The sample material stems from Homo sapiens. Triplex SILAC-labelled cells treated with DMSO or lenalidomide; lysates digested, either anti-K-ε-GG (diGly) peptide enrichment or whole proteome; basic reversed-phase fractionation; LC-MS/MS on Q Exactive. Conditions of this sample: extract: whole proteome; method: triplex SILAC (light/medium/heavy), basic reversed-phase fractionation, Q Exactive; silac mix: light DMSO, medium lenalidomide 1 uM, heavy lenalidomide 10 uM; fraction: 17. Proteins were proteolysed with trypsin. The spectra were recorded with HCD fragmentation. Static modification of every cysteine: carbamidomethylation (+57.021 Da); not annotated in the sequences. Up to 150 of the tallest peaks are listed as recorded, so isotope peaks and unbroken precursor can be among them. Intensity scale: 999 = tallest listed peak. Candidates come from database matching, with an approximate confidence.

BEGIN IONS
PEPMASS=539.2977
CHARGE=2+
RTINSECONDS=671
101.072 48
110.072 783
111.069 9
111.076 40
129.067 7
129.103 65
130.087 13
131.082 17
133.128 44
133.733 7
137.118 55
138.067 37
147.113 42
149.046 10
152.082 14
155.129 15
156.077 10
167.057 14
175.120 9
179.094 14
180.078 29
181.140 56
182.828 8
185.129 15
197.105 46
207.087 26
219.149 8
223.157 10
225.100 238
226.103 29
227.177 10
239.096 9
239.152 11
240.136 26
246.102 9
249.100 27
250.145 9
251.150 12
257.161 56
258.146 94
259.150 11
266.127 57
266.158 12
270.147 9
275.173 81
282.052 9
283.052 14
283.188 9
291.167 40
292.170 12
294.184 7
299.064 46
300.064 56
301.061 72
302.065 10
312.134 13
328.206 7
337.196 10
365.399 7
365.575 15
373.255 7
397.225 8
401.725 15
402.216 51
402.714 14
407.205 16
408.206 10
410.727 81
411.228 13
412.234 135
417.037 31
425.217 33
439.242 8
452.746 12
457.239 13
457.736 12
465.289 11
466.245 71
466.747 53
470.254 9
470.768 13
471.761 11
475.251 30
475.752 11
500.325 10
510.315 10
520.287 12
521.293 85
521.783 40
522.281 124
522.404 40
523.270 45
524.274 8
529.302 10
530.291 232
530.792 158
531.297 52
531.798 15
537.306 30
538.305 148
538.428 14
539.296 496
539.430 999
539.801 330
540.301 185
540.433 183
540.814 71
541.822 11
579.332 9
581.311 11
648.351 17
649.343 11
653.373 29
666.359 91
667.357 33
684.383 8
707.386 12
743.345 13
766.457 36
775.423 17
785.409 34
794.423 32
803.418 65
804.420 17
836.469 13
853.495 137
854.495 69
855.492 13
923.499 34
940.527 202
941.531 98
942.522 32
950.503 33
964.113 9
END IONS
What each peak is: y1 147.113; y2 275.173; y3 412.234; y5 653.373; y6 766.457; y7 853.495; y8 940.527; y8 2+ 470.768; b2 225.100; b3 312.134; b4 425.217; b6 666.359; b7 803.418; b7 2+ 402.216; b8 2+ 466.245; y1-H2O 129.103; y1-NH3 130.087; y2-H2O 257.161; y2-NH3 258.146; y4-H2O 522.281; y4-NH3 523.270; y7-NH3 836.469; y8-NH3 923.499; b2-H2O 207.087; b4-H2O 407.205; b5-H2O 520.287; b6-H2O 648.351; b6-NH3 649.343; b7-H2O 785.409; b8-H2O 2+ 457.239; a2 197.105; a4 397.225; a7 775.423; parent-H2O 2+ 530.291; parent 2+ 539.296; internal LI 227.177; internal QH 266.127; immonium Q 101.072; immonium H 110.072; immonium H isotope 111.076; b2 isotope 226.103; y2-NH3 isotope 259.150; b7 2+ isotope 402.714; b8-H2O 2+ isotope 457.736; b8 2+ isotope 466.747; y4-NH3 isotope 524.274; parent-H2O 2+ isotope 530.792; parent-H2O 2+ 2nd isotope 531.297; parent-H2O 2+ 3rd isotope 531.798; parent 2+ isotope 539.801; parent 2+ 2nd isotope 540.301; b6 isotope 667.357; b7 isotope 804.420; y7 isotope 854.495; y7 2nd isotope 855.492; y8 isotope 941.531
Leading candidate: HSSLIQHQK
Match confidence: 99%
Modified residues: none
Molecular formula: C46H76N16O14
Calculated monoisotopic mass: 1076.5727 Da
Precursor error: +7.6 ppm
Explained intensity: 62%
Protein match: Zinc finger protein 667 (ZNF667, Q5HYK9)
Position in protein: 398-406
Protein's organism: Homo sapiens
Neutral mass: 1076.581 Da
Order not shown by the fragments: I5-Q6